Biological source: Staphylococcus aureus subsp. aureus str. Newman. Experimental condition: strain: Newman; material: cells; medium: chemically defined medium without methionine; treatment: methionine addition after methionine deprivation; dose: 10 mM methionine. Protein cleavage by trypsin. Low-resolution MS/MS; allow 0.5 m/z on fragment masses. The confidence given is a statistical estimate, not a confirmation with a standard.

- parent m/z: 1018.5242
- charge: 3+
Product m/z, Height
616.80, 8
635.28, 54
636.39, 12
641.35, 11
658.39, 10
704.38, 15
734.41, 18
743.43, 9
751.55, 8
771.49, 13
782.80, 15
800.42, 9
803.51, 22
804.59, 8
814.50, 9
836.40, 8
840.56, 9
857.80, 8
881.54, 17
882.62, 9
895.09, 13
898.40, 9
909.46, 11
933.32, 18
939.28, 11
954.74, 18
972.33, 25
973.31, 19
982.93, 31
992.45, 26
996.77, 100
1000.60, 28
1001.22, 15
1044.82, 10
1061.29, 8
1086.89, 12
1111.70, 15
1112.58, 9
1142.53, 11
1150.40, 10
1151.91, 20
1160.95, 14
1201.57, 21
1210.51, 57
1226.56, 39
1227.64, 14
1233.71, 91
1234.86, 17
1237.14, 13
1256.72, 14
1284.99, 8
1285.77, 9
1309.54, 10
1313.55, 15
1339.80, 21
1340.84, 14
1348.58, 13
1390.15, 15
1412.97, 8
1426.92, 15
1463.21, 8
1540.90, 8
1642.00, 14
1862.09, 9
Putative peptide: DLEGKDLSDKVIVTNSIDETFVPYVEK
Probability: 99%
Cleavages seen: 14 of 26; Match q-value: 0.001; Protein: Pyruvate kinase (pyk, Q99TG5); Protein positions: 499-525; Order taken from the database: D1-D6, S8-I12, P23-V25, E26-K27
Peak annotations: y5 = 635.28; y6 = 734.41; y7 = 881.54; y8 = 982.93; y9 = 1111.70; y10 = 1226.56; y11 = 1339.80; y12 = 1426.92; y13 = 1540.90; y14 = 1642.00; y20(2+) = 1142.53; b6 = 658.39; b7 = 771.49; b12 = 1313.55; b13 = 1412.97; b15(2+) = 814.50; b18(2+) = 972.33; b21(2+) = 1160.95; b22(2+) = 1210.51; b25(2+) = 1390.15; b6-17 = 641.35; a7 = 743.43; a12 = 1285.77; y5+i = 636.39; y7+i = 882.62; y9+i = 1112.58; y10+i = 1227.64; y11+i = 1340.84